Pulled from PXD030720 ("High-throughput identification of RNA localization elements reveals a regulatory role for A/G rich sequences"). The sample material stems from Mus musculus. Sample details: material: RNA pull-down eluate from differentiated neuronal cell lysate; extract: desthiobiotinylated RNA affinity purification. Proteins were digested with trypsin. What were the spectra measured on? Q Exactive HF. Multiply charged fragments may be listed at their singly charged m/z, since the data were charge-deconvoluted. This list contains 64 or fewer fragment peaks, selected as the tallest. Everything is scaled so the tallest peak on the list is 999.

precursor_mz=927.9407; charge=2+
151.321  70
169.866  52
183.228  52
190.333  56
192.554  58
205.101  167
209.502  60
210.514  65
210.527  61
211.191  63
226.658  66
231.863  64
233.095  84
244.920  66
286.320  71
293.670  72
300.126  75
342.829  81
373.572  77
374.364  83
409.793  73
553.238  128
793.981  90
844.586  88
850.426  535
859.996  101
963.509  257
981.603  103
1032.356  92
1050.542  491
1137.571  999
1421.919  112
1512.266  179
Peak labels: {"a2": 205.101, "b2": 233.095, "y10": 850.426, "y11": 963.509, "y12": 1050.542, "y13": 1137.571}
Proposed peptide: TMEDQLSSLGTGSSSGVAK
Certainty: 0.90
PTMs: none
Intensity explained: 54%
Taxon: Mus musculus